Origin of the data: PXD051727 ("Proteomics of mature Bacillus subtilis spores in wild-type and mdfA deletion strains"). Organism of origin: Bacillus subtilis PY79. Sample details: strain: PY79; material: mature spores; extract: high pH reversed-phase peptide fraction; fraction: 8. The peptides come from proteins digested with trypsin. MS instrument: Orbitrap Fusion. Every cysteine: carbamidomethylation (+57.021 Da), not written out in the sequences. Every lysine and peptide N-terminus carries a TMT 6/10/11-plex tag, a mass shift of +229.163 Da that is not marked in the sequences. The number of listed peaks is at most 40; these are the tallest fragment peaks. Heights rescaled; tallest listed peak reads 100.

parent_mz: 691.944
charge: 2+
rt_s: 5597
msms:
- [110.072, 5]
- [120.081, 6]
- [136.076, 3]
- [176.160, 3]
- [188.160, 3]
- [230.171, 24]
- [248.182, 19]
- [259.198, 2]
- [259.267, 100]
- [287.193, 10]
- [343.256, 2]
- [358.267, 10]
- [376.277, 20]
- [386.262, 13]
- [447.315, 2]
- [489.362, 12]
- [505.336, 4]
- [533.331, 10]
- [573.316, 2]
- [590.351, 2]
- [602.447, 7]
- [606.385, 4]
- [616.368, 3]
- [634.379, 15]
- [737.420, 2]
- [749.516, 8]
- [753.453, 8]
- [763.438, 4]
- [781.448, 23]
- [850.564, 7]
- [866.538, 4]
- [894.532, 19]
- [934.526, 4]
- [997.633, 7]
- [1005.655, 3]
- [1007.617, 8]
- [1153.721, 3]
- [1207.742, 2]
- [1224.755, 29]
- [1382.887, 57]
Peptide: GVFTFIIK
Assignment confidence: 99%
Bonds covered: 7 of 7
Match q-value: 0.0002
Species: Bacillus subtilis
Residues the ladder does not order: none
Interpreted peaks: y1 = 376.277; y2 = 489.362; y3 = 602.447; y4 = 749.516; y5 = 850.564; y6 = 997.633; b1 = 287.193; b2 = 386.262; b3 = 533.331; b4 = 634.379; b5 = 781.448; b6 = 894.532; b7 = 1007.617; b4-H2O = 616.368; b5-H2O = 763.438; a1 = 259.198; a2 = 358.267; a3 = 505.336; a4 = 606.385; a5 = 753.453; a6 = 866.538; p = 1382.887; immonium F = 120.081; whole tag = 230.171